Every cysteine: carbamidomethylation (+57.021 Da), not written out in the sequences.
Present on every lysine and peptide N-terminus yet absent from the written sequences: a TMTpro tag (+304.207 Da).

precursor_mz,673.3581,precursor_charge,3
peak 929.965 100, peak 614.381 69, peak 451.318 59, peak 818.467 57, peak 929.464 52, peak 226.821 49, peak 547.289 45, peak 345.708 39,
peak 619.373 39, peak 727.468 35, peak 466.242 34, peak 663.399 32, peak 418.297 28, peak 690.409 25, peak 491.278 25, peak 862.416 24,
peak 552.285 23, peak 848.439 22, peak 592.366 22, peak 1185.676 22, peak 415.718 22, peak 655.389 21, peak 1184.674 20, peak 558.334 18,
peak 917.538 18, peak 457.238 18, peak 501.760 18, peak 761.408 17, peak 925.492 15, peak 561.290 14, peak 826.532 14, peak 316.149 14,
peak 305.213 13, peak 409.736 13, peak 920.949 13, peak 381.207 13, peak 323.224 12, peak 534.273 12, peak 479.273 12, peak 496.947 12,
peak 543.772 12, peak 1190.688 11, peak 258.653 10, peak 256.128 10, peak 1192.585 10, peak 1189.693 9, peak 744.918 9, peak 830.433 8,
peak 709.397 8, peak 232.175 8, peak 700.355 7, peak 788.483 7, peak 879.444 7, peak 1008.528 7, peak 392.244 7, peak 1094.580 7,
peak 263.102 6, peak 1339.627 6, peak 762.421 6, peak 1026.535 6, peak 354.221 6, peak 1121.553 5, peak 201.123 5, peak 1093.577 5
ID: SSLAFDTLYAEGQRR, probability 0.99
Elemental formula: C82[13C]7H141N23[15N]2O28
Precursor mass error: -1.4 ppm
Fragment assignments: 258.653: y4++, 305.213: whole tag, 392.244: b1, 479.273: b2, 547.289: y9++, 592.366: b3, 663.399: b4, 761.408: y13-H2O++, 862.416: y7-NH3, 879.444: y7, 925.492: b6, 1008.528: b7-H2O, 1026.535: b7, 1093.577: y9, 1094.580: y9 isotope

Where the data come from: enzyme=trypsin. MS instrument: Orbitrap Fusion Lumos.